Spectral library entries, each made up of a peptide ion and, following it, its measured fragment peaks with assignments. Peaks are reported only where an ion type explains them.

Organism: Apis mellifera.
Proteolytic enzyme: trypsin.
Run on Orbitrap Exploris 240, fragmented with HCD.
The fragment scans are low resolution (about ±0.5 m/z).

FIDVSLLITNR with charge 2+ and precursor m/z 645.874
• 175.2,"17" y1
• 233.3,"100" a2
• 261.3,"28" b2
• 373.2,"10" y3-NH3
• 376.2,"45" b3
• 377.2,"8" b3 isotope
• 390.3,"17" y3
• 503.3,"20" y4
• 616.4,"27" y5
• 617.5,"9" y5 isotope
• 729.5,"17" y6
• 730.5,"8" y6 isotope
• 816.6,"55" y7
• 817.5,"23" y7 isotope
• 915.6,"26" y8
• 916.6,"10" y8 isotope
• 1030.7,"63" y9
• 1031.7,"36" y9 isotope
How sure: 99%

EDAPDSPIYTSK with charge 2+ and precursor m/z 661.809
• 129.2,"31" y1-H2O
• 136.1,"36" imm(Y)
• 147.2,"39" y1
• 217.2,"43" a2
• 227.1,"53" b2-H2O
• 234.2,"42" y2
• 245.1,"100" b2
• 298.2,"25" b3-H2O
• 316.2,"19" b3
• 335.3,"50" y3
• 385.3,"25" a4
• 413.2,"18" b4
• 498.3,"79" y4
• 504.3,"24" y9++
• 708.5,"68" y6
• 709.5,"22" y6 isotope
• 795.5,"59" y7
• 796.5,"22" y7 isotope
• 910.5,"50" y8
• 911.5,"25" y8 isotope
• 1007.6,"53" y9
• 1008.6,"31" y9 isotope
How sure: 99%

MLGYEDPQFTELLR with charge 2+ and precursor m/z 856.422
• 136.2,"22" imm(Y)
• 175.2,"12" y1
• 217.2,"62" a2
• 245.2,"24" b2
• 288.3,"5" y2
• 302.2,"26" b3
• 401.3,"10" y3
• 437.3,"8" a4
• 465.2,"5" b4
• 502.3,"3" y8++
• 530.4,"4" y4
• 631.4,"11" y5
• 778.5,"12" y6
• 779.5,"5" y6 isotope
• 889.6,"3" y7-NH3
• 906.6,"5" y7
• 986.6,"5" y8-NH3
• 1003.7,"100" y8
• 1004.6,"62" y8 isotope
• 1118.7,"13" y9
• 1119.7,"10" y9 isotope
• 1247.8,"12" y10
• 1248.7,"9" y10 isotope
• 1467.8,"14" y12
• 1468.8,"12" y12 isotope
How sure: 99%

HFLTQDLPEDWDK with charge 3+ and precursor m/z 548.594
• 130.1,"29" y1-NH3
• 147.2,"36" y1
• 159.2,"35" imm(W)
• 244.2,"25" y2-H2O
• 257.2,"49" a2
• 262.1,"29" y2
• 285.2,"100" b2
• 395.2,"26" y6++
• 398.3,"39" b3
• 448.3,"39" y3
• 481.3,"39" b4-H2O
• 499.4,"27" b4
• 500.3,"27" y8-H2O++
• 563.3,"41" y4
• 692.3,"25" y5
• 742.4,"89" b6
• 743.4,"32" b6 isotope
• 789.4,"84" y6
• 790.4,"32" y6 isotope
How sure: 99%